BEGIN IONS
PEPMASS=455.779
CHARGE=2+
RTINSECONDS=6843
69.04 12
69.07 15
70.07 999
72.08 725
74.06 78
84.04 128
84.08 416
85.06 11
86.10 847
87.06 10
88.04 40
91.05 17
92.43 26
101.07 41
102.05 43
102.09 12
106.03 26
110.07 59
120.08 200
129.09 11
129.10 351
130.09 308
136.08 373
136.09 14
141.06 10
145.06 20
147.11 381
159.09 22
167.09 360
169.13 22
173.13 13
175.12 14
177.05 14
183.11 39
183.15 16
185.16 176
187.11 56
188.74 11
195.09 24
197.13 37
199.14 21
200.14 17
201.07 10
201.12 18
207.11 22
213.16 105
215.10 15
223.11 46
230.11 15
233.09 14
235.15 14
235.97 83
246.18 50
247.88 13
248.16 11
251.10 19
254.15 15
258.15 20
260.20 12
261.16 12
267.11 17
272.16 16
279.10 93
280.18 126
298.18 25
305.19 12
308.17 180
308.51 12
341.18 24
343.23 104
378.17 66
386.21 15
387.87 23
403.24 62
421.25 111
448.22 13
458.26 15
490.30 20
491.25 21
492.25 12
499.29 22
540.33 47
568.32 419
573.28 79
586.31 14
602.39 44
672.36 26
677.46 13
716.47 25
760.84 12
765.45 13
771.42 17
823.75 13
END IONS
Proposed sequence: (+57.02)-HLIFPVK
Probability: 45%
Next best: H(+57.02)LIFPVK 45%
From protein: Large ribosomal subunit protein bL25 (rplY, P56078)
Protein positions: 54-60
Protein's organism: Helicobacter pylori
Precursor neutral mass: 909.543 Da
Peak annotations for the leading candidate:
m/z 70.07: Imm-P
m/z 86.10: Imm-L/I
m/z 72.08: Imm-V
m/z 568.32: b4
m/z 84.08: Imm-K-NH3
m/z 147.11: y1
m/z 167.09: a1
m/z 129.10: y1-H2O
m/z 130.09: y1-NH3
m/z 120.08: Imm-F
m/z 308.17: b2
m/z 280.18: a2
m/z 421.25: b3
m/z 343.23: y3
m/z 403.24: b3-H2O
m/z 110.07: Imm-H
m/z 246.18: y2
m/z 540.33: a4
m/z 197.13: internal PV
m/z 716.47: y6
m/z 195.09: b1
m/z 169.13: internal PV-CO
m/z 490.30: y4
m/z 261.16: internal IF

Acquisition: Conditions of this sample: organism: Helicobacter pylori. Peptides were produced with trypsin as the protease.